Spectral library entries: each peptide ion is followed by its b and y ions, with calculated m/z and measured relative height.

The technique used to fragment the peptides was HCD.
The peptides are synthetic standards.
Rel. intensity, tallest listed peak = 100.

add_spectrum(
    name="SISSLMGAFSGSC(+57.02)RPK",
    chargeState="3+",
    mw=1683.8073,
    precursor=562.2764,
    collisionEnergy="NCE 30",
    m_z=[147.1128,201.1234,244.1656,288.1554,469.7293,505.2478,533.7585,560.2973,599.2788,647.3293,655.8209,699.3369,704.3508,742.8528,791.3829,938.4512,1009.4884,1066.5099,1197.5503],
    intensity=[9,32,6,14,7,2,19,3,24,6,15,11,16,100,23,25,8,23,7],
    ann=["y1","b2","y2","b3","y8(2+)","y9(2+)","y10(2+)","y4","y11(2+)","y5","y12(2+)","y13(2+)","y6","y14(2+)","y7","y8","y9","y10","y11"]
)

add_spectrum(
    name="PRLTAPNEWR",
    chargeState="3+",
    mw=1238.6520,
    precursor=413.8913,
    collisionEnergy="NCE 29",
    m_z=[175.1190,234.6501,254.1611,270.1686,318.6950,351.1719,361.1983,367.2452,468.2929,490.2408,539.3300,571.8069,604.2838,701.3365,750.4257,772.3737],
    intensity=[20,11,14,4,6,48,45,5,35,32,100,2,65,40,6,2],
    ann=["y1","b4(2+)","b2","b5(2+)","b6(2+)","y5(2+)","y2","b3","b4","y3","b5","y9(2+)","y4","y5","b7","y6"]
)

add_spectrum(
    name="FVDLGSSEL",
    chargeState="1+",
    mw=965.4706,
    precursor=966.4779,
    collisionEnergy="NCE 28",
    m_z=[247.1441,261.1445,348.1765,362.1711,435.2086,475.2551,492.2300,532.2766,605.3141,619.3086,706.3406,720.3410,819.4094,835.3832],
    intensity=[16,4,6,100,4,13,11,21,17,17,8,8,1,11],
    ann=["b2","y2","y3","b3","y4","b4","y5","b5","y6","b6","b7","y7","y8","b8"]
)